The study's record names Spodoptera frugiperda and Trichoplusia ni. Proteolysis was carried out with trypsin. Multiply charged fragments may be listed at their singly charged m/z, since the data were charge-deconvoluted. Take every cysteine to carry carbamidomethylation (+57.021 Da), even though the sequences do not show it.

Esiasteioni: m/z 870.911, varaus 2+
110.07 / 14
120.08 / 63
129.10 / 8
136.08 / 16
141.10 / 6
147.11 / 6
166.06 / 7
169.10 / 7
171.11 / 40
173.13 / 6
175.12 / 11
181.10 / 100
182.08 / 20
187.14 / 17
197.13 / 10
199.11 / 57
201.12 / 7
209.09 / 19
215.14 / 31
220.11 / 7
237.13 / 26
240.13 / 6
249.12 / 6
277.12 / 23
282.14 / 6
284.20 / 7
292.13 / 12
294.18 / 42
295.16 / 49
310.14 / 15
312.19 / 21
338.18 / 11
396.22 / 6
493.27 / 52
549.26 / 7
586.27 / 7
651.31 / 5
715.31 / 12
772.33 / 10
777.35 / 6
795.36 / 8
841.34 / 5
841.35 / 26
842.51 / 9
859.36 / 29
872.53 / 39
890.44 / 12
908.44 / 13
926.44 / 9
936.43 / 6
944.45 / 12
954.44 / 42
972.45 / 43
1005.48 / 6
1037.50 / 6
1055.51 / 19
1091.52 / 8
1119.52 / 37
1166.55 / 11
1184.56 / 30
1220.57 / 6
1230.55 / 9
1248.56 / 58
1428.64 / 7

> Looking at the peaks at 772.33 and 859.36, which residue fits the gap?
The gap amounts to 87.03; the matching residue is serine (S) at residue mass 87.03.

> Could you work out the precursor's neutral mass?
The neutral mass is 1739.807 Da, from (m/z − 1.00728) × 2.

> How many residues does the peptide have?
15 residues.

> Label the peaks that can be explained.
mz,ion
110.07,immonium H
120.08,immonium F
136.08,immonium Y
171.11,int. PT-CO
173.13,int. SL-CO
181.10,int. PT-H2O
182.08,y1
187.14,int. TL-CO
197.13,int. TL-H2O
199.11,int. PT
201.12,int. SL
215.14,int. TL
237.13,b2
249.12,int. FE-CO
277.12,int. FE
294.18,int. PTL-H2O
295.16,y2
312.19,int. PTL
338.18,b3
396.22,y3
493.27,y4
586.27,b5
651.31,b6-CH4SO
715.31,b6
772.33,b7
795.36,b8-CH4SO
841.35,b8-H2O
859.36,b8
908.44,b9-CH4SO
944.45,a9
954.44,b9-H2O
972.45,b9
1055.51,b10-CH4SO
1091.52,a10
1119.52,b10
1184.56,b11-CH4SO
1220.57,a11
1230.55,b11-H2O
1248.56,b11
1428.64,b13-H2O

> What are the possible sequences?
VHTTM(ox)EGSLFEPTLY
Confidence: firm
Alternatives: -